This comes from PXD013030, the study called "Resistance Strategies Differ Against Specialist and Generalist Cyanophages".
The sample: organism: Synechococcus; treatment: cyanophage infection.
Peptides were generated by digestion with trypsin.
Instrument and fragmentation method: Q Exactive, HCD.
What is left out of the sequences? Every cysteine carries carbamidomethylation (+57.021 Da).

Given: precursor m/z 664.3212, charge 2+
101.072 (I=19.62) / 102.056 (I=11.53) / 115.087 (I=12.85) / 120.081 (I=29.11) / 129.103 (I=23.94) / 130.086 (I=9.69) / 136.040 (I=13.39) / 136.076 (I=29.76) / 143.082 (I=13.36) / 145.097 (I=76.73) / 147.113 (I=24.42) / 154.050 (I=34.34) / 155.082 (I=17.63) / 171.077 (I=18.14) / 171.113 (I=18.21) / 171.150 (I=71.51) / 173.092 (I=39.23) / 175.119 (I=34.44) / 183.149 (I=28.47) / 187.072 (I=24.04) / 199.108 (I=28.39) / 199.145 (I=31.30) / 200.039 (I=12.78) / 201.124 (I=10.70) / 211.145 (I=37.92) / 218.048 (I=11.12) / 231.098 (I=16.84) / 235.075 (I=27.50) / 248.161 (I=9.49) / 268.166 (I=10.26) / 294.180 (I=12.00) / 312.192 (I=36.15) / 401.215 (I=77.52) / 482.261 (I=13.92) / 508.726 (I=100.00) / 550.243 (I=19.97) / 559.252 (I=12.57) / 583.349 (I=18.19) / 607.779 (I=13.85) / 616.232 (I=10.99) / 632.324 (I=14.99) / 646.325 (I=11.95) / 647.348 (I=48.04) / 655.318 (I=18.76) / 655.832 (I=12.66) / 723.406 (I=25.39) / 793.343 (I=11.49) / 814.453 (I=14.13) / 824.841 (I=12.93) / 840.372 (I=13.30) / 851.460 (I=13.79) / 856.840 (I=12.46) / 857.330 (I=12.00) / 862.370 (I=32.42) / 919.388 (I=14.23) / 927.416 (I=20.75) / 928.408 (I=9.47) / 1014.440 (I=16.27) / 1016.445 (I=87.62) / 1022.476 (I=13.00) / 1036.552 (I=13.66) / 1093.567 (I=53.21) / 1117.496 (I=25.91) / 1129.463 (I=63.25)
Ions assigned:
147.113 → y1+
248.161 → y2+
482.261 → y4+
723.406 → y7+
851.460 → y8+
1036.552 → y11+
1093.567 → y12+
235.075 → b2+
129.103 → y1-H2O+
130.086 → y1-NH3+
171.077 → b2-CH4SO+
632.324 → prec-CH4SO++
655.318 → prec-H2O++
101.072 → imm(Q)
120.081 → imm(F)
Candidate sequences:
  SM(ox)GGGAQGALSFTK	fairly high, 90%
Chemical formula: C55H90N16O20S | Monoisotopic mass: 1326.6238 Da | Backbone bonds with an ion: 7 of 13 | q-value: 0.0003 | Measured neutral mass: 1326.628 Da